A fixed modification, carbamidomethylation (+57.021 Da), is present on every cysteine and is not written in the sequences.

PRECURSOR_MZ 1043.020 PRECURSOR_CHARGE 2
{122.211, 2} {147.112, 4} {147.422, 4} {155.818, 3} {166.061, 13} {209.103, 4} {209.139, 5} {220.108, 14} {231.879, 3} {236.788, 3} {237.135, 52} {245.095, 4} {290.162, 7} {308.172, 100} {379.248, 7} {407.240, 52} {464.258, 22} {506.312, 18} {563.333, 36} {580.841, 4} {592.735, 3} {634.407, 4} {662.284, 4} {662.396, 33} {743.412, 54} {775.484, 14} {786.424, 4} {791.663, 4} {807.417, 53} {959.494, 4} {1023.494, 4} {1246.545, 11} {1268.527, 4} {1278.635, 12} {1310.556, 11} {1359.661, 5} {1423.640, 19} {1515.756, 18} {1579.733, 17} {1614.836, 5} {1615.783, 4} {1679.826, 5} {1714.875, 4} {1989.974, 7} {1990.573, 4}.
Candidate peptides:
* VHAVVGVLGDDTDPM[+15.9949]VSVMK | 0.90
* VHAVVGVLGDDTDPMVSVM[+15.9949]K | 0.10
Modifications: oxidation on M15
Chemical formula: C89H149N23O30S2
Theoretical neutral mass: 2084.0282 Da
Explained intensity: 81%
Precursor neutral mass: 2084.025 Da
Order not fixed by the main ion series: V1-H2, G9-D11, T12-D13, P14-V16, S17-M19
Annotation (best match):
{122.211, 2}[unknown] {147.112, 4}[y1] {147.422, 4}[unknown] {155.818, 3}[unknown] {166.061, 13}[unknown] {209.103, 4}[internal-HA] {209.139, 5}[a2] {220.108, 14}[unknown] {231.879, 3}[unknown] {236.788, 3}[unknown] {237.135, 52}[b2] {245.095, 4}[internal-PM[+15.9949]] {290.162, 7}[b3-H2O] {308.172, 100}[b3] {379.248, 7}[a4] {407.240, 52}[b4] {464.258, 22}[y4] {506.312, 18}[b5] {563.333, 36}[b6] {580.841, 4}[unknown] {592.735, 3}[unknown] {634.407, 4}[a7] {662.284, 4}[unknown] {662.396, 33}[b7] {743.412, 54}[y7-CH4SO] {775.484, 14}[b8] {786.424, 4}[unknown] {791.663, 4}[unknown] {807.417, 53}[y7] {959.494, 4}[y9-CH4SO] {1023.494, 4}[y9] {1246.545, 11}[unknown] {1268.527, 4}[unknown] {1278.635, 12}[b13] {1310.556, 11}[y12] {1359.661, 5}[unknown] {1423.640, 19}[y13] {1515.756, 18}[unknown] {1579.733, 17}[y15] {1614.836, 5}[unknown] {1615.783, 4}[unknown] {1679.826, 5}[unknown] {1714.875, 4}[unknown] {1989.974, 7}[unknown] {1990.573, 4}[unknown].

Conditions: Species in the dataset: Spodoptera frugiperda and Trichoplusia ni. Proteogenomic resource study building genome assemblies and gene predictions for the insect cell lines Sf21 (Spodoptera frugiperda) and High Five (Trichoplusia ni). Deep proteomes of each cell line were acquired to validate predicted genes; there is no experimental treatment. Peptides were generated by digestion with trypsin. Where isotope peaks gave a fragment's charge, it was converted to its singly charged m/z.